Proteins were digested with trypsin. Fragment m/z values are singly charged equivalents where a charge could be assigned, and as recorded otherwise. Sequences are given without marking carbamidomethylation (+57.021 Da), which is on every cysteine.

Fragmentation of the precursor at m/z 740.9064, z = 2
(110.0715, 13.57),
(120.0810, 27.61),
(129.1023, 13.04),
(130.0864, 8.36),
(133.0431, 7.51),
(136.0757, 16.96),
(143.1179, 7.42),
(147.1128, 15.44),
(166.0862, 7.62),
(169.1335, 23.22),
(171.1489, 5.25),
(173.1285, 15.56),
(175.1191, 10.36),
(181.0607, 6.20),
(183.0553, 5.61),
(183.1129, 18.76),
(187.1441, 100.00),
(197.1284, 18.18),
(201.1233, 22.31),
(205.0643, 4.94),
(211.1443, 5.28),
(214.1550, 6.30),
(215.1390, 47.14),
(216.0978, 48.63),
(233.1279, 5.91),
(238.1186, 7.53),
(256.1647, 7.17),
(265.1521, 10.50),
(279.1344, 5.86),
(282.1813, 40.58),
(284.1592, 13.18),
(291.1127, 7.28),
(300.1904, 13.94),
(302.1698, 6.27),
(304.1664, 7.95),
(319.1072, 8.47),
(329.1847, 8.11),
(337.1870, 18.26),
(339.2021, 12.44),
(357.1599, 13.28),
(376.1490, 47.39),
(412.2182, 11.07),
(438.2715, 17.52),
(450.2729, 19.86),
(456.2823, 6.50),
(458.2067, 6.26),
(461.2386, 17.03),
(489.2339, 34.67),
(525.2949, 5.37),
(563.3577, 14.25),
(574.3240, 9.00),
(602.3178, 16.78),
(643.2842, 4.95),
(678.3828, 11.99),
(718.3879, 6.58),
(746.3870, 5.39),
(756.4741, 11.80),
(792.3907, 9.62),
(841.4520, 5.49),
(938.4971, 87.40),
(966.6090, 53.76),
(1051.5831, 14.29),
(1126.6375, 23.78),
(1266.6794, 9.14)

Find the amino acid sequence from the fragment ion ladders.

Precursor (2+) at m/z 740.9064: neutral mass 1479.798 Da.

For the y series, read from the C-terminus and start from water plus a proton (19.018):
y1 147.1128: +128.0950 = K
y2 337.1870: +190.0742 = W(+3.99)
y3 450.2729: +113.0859 = L/I
y4 563.3577: +113.0848 = L/I
y5 678.3828: +115.0251 = D
y6 841.4520: +163.0692 = Y
y7 938.4971: +97.0451 = P
y8 1051.5831: +113.0860 = L/I
y10 1266.6794: +215.0963 = possibly N + T, or Q + S
From the final y ion to the whole peptide (MH+): 214.13 = possibly L/I + T

From a start of one proton (1.007), the b ions read from the N-terminal end:
b2 215.1390: +214.1317 = possibly L/I + T
b3 302.1698: +87.0308 = S

The complement of y 1051.5831 lies 128.06 from b 302.1698: Q

So far the sequence reads (214.1317 Da)SQLPYDLLW[+3.9949]K, with masses in place of the unread parts. Mass does not tell L from I, so L stands for either.

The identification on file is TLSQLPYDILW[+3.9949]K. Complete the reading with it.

Gap 214.1317 -> TL (214.132)
Peptide mass: 1479.797 Da (calculated).

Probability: 0.90
Interpreted peaks: 187.1441 is a2, 938.4971 is y7, 216.0978 is int SQ, 376.1490 is int PYD, 215.1390 is b2, 489.2339 is int LPYD, 201.1233 is int LS, 450.2729 is y3, 183.1129 is int LS-H2O, 337.1870 is y2, 197.1284 is b2-H2O, 461.2386 is y7-NH3²⁺, 136.0757 is immonium Y, 602.3178 is int PYDIL, 173.1285 is int LS-CO, 147.1128 is y1, 1051.5831 is y8, 563.3577 is y4, 284.1592 is b3-H2O, 129.1023 is y1-H2O, 339.2021 is int QLP, 678.3828 is y5, 412.2182 is b4-H2O, 792.3907 is int PYDILW[+3.9949], 1266.6794 is y10, 130.0864 is y1-NH3, 329.1847 is int LSQ, 304.1664 is int LW[+3.9949], 302.1698 is b3, 841.4520 is y6, 211.1443 is int LP